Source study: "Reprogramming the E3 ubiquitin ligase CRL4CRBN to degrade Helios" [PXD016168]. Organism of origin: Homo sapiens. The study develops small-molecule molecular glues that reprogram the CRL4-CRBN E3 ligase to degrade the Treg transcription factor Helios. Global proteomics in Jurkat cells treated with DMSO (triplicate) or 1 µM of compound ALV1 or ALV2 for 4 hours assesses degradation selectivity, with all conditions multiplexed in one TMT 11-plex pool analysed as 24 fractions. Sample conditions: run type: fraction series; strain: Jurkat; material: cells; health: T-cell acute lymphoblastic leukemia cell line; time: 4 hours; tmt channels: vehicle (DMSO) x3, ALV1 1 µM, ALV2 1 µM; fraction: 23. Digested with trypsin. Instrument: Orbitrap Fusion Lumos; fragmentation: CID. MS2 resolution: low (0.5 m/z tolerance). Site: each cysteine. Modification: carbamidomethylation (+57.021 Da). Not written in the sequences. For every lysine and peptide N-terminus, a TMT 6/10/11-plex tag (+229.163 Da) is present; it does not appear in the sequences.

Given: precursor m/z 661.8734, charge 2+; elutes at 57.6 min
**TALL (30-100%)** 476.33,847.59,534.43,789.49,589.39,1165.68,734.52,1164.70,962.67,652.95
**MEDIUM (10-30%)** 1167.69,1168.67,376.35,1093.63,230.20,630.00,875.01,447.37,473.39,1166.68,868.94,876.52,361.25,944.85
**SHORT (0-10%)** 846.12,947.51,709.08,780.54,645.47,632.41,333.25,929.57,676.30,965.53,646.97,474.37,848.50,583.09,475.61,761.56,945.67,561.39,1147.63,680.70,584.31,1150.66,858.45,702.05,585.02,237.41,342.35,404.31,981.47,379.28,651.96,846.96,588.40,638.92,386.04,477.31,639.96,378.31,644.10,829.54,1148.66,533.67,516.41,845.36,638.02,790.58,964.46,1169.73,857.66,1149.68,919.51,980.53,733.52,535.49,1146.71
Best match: MDLAESAK (firm)
Chemical formula: C51[13C]8H101N11[15N]2O18S
Precursor mass error: +0.4 ppm
Bond coverage: 6 of 7
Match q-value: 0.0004
Species: Homo sapiens
Marked peaks:
m/z 333.25: a1
m/z 361.25: b1
m/z 376.35: y1
m/z 447.37: y2
m/z 476.33: b2
m/z 477.31: b2 isotope
m/z 534.43: y3
m/z 535.49: y3 isotope
m/z 561.39: a3
m/z 589.39: b3
m/z 632.41: a4
m/z 645.47: y4-H2O
m/z 652.95: p-H2O²⁺
m/z 734.52: y5
m/z 761.56: a5
m/z 789.49: b5
m/z 790.58: b5 isotope
m/z 847.59: y6
m/z 858.45: b6-H2O
m/z 876.52: b6
m/z 929.57: b7-H2O
m/z 947.51: b7
m/z 962.67: y7